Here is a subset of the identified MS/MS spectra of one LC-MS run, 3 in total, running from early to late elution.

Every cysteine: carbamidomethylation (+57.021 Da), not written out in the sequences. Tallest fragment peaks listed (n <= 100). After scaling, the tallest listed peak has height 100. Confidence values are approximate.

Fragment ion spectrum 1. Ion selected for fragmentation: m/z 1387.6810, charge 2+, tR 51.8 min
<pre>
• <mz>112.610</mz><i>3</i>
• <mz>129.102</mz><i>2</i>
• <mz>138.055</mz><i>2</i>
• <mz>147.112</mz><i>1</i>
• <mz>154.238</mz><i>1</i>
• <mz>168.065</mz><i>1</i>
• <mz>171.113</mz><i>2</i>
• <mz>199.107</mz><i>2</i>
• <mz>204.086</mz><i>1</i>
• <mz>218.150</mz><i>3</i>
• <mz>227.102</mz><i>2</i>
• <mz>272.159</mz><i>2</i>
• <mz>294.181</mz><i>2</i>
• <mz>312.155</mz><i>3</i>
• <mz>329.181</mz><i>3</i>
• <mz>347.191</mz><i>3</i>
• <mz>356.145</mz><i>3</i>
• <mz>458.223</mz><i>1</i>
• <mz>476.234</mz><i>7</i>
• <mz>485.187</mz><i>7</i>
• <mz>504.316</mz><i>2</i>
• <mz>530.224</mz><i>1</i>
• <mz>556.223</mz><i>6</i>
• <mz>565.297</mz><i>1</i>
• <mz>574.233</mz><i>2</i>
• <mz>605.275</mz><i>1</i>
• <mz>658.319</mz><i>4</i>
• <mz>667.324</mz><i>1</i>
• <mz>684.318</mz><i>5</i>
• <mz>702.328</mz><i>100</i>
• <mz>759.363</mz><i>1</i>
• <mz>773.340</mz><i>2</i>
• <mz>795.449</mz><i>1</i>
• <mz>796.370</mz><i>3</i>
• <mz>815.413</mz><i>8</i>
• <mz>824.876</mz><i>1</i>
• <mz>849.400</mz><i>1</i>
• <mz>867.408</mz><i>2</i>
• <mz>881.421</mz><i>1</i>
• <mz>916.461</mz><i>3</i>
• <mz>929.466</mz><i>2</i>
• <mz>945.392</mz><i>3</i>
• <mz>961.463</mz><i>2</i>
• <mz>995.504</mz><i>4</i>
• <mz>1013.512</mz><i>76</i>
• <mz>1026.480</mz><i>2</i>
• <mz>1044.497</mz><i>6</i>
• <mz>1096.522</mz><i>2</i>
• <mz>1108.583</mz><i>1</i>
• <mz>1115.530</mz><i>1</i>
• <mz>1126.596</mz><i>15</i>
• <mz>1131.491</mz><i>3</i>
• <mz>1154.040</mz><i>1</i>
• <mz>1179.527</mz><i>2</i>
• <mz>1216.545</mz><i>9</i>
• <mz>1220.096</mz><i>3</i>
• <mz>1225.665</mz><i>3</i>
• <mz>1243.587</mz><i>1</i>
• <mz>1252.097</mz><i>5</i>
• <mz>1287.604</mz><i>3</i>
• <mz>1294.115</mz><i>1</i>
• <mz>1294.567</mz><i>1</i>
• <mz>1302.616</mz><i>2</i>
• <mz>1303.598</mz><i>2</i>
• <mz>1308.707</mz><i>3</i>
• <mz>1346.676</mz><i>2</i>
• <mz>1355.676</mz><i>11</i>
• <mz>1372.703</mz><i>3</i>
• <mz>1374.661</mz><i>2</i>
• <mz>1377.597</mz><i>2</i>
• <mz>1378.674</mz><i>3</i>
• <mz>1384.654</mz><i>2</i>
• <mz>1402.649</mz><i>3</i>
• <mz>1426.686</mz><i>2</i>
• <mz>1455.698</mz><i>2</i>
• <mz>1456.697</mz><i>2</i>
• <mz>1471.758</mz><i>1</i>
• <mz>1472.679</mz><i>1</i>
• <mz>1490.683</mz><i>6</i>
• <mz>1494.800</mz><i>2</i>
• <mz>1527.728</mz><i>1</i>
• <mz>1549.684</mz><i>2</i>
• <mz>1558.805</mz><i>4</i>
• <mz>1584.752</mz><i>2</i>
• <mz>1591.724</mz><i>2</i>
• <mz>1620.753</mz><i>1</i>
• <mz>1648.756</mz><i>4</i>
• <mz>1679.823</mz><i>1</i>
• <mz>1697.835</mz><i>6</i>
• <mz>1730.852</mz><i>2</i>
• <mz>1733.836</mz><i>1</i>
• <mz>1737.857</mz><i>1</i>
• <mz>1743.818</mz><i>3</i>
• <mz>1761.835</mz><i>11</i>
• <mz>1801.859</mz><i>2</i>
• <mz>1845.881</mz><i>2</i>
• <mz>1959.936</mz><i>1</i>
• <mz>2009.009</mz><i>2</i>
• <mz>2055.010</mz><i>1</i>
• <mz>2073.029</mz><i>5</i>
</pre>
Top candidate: VATPVDW(+31.99)KDGDSVM(+15.99)VLPTIPEEEAK
Estimated probability: 90%
Modified residues: dioxidation on W7 and oxidation on M14
Chemical formula: C121H192N28O44S
Protein: Peroxiredoxin-6 (PRDX6, P30041)
Taxon: Homo sapiens
Annotated peaks:
129.102  y(1)-H2O
147.112  y(1)
171.113  b(2)
199.107  TP internal
218.150  y(2)
227.102  PE internal
272.159  b(3)
312.155  PVD internal
329.181  y(3)-H2O
347.191  y(3)
356.145  PEE internal
458.223  y(4)-H2O
476.234  y(4)
485.187  PEEE internal
530.224  PVDW(+31.99) internal
556.223  PEEEA internal
565.297  b(6)-H2O
605.275  y(5)
658.319  PVDW(+31.99)K internal
667.324  PTIPEE internal
684.318  y(6)-H2O
702.328  y(6)
815.413  y(7)
824.876  b(15)^2
881.421  b(16)^2
916.461  y(8)
929.466  b(8)
995.504  y(9)-H2O
1013.512  y(9)
1026.480  b(9)-H2O
1044.497  b(9)
1096.522  y(19)^2
1108.583  y(10)-H2O
1126.596  y(10)
1154.040  y(20)^2
1216.545  b(11)
1220.096  y(22)-CH4SO^2
1225.665  y(11)
1243.587  y(22)-NH3^2
1252.097  y(22)^2
1294.115  y(23)-NH3^2
1302.616  y(23)^2
1308.707  y(12)-CH4SO
1355.676  y(12)-NH3
1372.703  y(12)
1378.674  precursor-H2O^2
1402.649  b(13)
1471.758  y(13)
1494.800  y(14)-CH4SO
1549.684  b(14)
1558.805  y(14)
1584.752  b(15)-CH4SO
1620.753  a(15)
1648.756  b(15)
1697.835  b(16)-CH4SO
1730.852  y(16)
1733.836  a(16)
1743.818  b(16)-H2O
1761.835  b(16)
1845.881  y(17)
1959.936  b(18)
2009.009  b(19)-CH4SO
2055.010  b(19)-H2O
2073.029  b(19)

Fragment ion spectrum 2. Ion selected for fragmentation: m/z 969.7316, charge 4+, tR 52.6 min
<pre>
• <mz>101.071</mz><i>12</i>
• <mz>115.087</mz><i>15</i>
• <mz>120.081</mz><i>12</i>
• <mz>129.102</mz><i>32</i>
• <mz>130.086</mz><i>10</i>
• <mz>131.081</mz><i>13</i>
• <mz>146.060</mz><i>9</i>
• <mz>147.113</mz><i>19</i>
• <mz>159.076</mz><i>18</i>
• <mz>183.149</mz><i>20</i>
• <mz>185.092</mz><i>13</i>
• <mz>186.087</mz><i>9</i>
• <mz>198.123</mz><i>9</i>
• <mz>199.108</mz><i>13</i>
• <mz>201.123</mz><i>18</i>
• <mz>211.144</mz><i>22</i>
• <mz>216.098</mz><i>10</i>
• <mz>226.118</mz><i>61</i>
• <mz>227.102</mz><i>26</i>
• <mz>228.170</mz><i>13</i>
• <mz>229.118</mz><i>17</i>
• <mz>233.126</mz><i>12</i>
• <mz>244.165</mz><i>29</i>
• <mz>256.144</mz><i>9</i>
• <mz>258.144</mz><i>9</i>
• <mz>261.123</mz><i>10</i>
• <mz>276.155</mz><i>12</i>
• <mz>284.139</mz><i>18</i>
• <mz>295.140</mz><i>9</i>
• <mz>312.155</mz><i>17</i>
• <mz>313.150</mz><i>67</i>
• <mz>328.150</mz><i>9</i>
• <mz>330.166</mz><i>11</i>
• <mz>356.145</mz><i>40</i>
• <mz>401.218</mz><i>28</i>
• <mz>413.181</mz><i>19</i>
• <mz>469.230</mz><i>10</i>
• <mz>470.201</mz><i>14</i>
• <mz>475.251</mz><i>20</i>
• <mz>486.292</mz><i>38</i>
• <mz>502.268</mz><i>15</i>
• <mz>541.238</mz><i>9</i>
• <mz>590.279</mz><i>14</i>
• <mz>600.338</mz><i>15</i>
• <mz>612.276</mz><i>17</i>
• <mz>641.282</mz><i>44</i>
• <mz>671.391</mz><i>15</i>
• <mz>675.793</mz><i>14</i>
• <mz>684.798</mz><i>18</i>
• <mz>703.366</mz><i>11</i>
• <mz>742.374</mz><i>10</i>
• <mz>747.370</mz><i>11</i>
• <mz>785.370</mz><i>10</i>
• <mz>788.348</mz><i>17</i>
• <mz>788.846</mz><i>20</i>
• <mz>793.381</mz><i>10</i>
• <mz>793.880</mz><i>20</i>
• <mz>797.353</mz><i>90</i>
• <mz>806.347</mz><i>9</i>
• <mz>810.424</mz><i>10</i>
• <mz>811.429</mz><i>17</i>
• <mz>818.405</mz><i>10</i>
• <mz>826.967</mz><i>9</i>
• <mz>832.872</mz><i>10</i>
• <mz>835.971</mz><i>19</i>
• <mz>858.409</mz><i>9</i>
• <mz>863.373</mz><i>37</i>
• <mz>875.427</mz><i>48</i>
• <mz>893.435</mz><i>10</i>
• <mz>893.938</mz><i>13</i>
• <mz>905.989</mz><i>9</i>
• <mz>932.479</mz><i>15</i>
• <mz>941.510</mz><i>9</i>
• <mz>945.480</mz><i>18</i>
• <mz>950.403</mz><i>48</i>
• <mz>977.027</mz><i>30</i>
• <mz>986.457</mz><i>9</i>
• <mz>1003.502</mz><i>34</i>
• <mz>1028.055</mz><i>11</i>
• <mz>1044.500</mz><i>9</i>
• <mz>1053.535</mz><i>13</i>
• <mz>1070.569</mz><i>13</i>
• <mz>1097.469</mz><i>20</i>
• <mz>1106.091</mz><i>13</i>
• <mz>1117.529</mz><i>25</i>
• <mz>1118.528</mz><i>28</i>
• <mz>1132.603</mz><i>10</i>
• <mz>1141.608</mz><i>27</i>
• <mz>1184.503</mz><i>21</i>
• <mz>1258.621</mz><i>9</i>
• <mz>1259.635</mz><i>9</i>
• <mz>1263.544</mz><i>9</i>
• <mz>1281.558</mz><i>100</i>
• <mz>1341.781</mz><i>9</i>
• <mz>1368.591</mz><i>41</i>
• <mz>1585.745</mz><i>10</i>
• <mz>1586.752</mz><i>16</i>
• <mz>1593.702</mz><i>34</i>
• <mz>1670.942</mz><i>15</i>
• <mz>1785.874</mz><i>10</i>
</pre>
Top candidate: EVTPYIKKPSLVSDLPWEGAAPQSPSFSGSEDSGSPK isolated at M+1
Estimated probability: 99%
Modified residues: none
Chemical formula: C173H264N42O59
Protein: Beta-2-syntrophin (SNTB2, Q13425)
Taxon: Homo sapiens
Annotated peaks:
101.071  imm Q
120.081  imm F
129.102  y(1)-H2O
130.086  y(1)-NH3
147.113  y(1)
183.149  LP-CO internal
185.092  PS internal
198.123  PQ-CO internal
199.108  TP internal
201.123  a(2)
211.144  LP internal
216.098  QS internal
226.118  PQ internal
229.118  b(2)
233.126  PY-CO internal
244.165  y(2)
256.144  PW-CO internal
261.123  PY internal
284.139  PW internal
295.140  PQS-H2O internal
312.155  b(3)-H2O
313.150  PQS internal
330.166  b(3)
413.181  PWE internal
470.201  PWEG internal
475.251  y(5)
541.238  PWEGA internal
590.279  b(5)
612.276  PWEGAA internal
641.282  y(13)^2
675.793  y(14)-H2O^2
684.798  y(14)^2
703.366  b(6)
788.348  y(8)-H2O
788.846  y(16)-NH3^2
797.353  y(16)^2
806.347  y(8)
826.967  b(15)-H2O^2
832.872  y(17)^2
835.971  b(15)^2
863.373  y(9)
950.403  y(10)
1070.569  b(19)^2
1097.469  y(11)
1106.091  b(20)^2
1132.603  b(21)-H2O^2
1141.608  b(21)^2
1184.503  y(12)
1263.544  y(13)-H2O
1281.558  y(13)
1368.591  y(14)
1593.702  y(16)
1670.942  b(15)

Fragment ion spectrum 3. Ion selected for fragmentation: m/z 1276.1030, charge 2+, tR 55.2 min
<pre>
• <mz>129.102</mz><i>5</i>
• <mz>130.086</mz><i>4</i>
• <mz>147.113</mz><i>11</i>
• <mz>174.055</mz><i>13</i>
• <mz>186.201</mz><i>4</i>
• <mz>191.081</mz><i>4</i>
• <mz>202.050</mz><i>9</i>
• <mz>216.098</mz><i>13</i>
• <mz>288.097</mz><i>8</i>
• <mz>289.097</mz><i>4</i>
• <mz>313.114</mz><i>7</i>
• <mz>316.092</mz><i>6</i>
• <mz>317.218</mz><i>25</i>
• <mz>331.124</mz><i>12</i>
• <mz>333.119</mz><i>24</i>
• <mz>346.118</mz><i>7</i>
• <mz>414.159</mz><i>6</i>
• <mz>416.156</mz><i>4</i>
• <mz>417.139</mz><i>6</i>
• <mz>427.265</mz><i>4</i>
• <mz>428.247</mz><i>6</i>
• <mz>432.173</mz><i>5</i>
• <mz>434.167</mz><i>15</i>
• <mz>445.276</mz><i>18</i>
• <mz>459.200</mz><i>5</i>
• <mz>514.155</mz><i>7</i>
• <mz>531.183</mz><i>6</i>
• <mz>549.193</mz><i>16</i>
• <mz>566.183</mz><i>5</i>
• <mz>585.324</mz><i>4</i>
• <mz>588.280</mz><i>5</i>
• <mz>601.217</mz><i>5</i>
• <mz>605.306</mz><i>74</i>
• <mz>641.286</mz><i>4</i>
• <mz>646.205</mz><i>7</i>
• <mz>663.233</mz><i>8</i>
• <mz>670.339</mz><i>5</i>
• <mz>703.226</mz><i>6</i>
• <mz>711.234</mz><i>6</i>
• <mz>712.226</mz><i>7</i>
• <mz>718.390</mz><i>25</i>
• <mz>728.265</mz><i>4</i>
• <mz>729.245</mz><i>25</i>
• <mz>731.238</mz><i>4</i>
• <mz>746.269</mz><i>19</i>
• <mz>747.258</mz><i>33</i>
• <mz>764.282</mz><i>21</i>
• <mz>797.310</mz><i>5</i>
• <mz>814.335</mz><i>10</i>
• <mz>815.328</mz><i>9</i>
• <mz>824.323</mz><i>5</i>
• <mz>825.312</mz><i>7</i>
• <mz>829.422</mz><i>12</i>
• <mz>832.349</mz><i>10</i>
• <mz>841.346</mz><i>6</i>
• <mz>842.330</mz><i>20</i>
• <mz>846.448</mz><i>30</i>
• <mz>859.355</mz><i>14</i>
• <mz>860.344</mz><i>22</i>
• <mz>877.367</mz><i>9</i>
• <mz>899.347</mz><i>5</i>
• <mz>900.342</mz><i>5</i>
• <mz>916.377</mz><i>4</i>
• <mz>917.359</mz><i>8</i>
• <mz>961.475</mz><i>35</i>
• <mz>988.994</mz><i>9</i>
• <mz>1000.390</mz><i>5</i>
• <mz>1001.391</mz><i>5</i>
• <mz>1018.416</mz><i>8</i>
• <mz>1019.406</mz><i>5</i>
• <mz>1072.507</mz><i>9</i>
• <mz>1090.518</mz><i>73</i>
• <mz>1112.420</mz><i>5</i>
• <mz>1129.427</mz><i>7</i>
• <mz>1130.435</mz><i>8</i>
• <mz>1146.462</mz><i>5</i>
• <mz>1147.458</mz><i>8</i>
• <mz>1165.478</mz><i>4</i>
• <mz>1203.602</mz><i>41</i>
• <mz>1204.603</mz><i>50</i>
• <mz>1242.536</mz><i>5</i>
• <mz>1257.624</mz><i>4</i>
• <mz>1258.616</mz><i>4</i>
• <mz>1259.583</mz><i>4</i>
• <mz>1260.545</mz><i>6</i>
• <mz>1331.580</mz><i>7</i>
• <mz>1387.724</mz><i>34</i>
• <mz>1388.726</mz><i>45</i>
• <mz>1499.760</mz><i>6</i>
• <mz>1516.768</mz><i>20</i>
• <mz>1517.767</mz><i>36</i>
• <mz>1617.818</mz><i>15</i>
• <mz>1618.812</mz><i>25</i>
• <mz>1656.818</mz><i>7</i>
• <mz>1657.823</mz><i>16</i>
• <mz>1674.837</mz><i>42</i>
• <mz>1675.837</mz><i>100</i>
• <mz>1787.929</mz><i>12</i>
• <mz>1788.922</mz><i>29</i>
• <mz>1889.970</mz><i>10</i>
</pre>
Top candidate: W(+31.99)NTDNTLGTEIAIEDQICQGLK
Estimated probability: 90%
Modified residues: dioxidation on W1
Chemical formula: C107H171N29O41S
Protein: Non-selective voltage-gated ion channel VDAC2 (VDAC2, P45880)
Taxon: Homo sapiens
Annotated peaks:
129.102  y(1)-H2O
130.086  y(1)-NH3
147.113  y(1)
191.081  a(1)
216.098  NT internal
289.097  CQ internal
313.114  NTD-H2O internal
316.092  b(2)-NH3
317.218  y(3)
331.124  NTD internal
333.119  b(2)
346.118  CQG internal
416.156  b(3)-H2O
417.139  b(3)-NH3
427.265  y(4)-H2O
428.247  y(4)-NH3
432.173  TDNT internal
434.167  b(3)
445.276  y(4)
459.200  ICQG internal
531.183  b(4)-H2O
549.193  b(4)
588.280  y(5)-NH3
605.306  y(5)
646.205  b(5)-NH3
663.233  b(5)
718.390  y(6)
746.269  b(6)-H2O
747.258  b(6)-NH3
764.282  b(6)
829.422  y(7)-NH3
846.448  y(7)
859.355  b(7)-H2O
860.344  b(7)-NH3
877.367  b(7)
916.377  b(8)-H2O
917.359  b(8)-NH3
961.475  y(8)
1018.416  b(9)-NH3
1072.507  y(9)-H2O
1090.518  y(9)
1146.462  b(10)-H2O
1147.458  b(10)-NH3
1203.602  y(10)
1204.603  y(10) isotope
1257.624  y(11)-NH3
1258.616  y(11)-NH3 isotope
1260.545  b(11)-NH3
1331.580  b(12)-NH3
1387.724  y(12)
1388.726  y(12) isotope
1516.768  y(13)
1517.767  y(13) isotope
1617.818  y(14)
1618.812  y(14) isotope
1656.818  y(15)-H2O
1674.837  y(15)
1787.929  y(16)

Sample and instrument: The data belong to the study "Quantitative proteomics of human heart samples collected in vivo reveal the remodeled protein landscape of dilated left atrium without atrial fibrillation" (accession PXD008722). The sample under study is from Homo sapiens. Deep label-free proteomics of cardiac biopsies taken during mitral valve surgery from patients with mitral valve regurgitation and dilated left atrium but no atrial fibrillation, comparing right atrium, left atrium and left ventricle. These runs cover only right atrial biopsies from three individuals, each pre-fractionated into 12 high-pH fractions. Enzymatic digestion was performed using trypsin. Instrument: Q Exactive (fragmentation by HCD).